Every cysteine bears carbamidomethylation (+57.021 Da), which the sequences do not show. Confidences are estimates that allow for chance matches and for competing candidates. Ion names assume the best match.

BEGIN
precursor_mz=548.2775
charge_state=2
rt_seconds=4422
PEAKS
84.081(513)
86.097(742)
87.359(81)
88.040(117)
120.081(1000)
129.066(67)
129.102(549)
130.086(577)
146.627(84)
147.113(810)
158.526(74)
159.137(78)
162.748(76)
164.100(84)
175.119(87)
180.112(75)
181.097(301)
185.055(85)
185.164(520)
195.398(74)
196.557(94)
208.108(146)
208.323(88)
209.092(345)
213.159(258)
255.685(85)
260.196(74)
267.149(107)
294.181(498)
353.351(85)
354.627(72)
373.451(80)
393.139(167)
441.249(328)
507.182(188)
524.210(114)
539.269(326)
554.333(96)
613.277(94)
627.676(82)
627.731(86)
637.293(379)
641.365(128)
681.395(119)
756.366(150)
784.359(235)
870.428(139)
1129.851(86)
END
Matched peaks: 147.113 y_1, 294.181 y_2, 441.249 y_3, 554.333 y_4, 641.365 y_5, 870.428 y_7, 129.102 y_1-H2O, 130.086 y_1-NH3, 208.108 b_2-H2O, 209.092 b_2-NH3, 524.210 b_5-H2O, 637.293 b_6-H2O, 784.359 b_7-H2O, 539.269 prec-H2O++, 84.081 K-NH3 immonium, 86.097 L/I immonium, 88.040 D immonium, 120.081 F immonium
Rank 1: QPDNSLFFK [0.99]
Modified residues: none; Formula: C51H74N12O15; Calculated monoisotopic mass: 1094.5397 Da; Explained intensity: 66%; Taxon: Sparus aurata; Residues the ladder does not order: Q1-P2, D3-N4

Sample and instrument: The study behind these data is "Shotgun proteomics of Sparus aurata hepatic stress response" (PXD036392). Sample organism: Sparus aurata. Label-free shotgun proteomics of gilthead seabream liver to characterise the hepatic stress response. Three separate trials (overcrowding, repeated net handling with air exposure, and hypoxia) each compared a control group with a challenged group in triplicate tanks, with two fish sampled per tank. Conditions of this sample: material: liver; trial: net handling; time: 45 days. enzyme=trypsin. Data acquired on Q Exactive.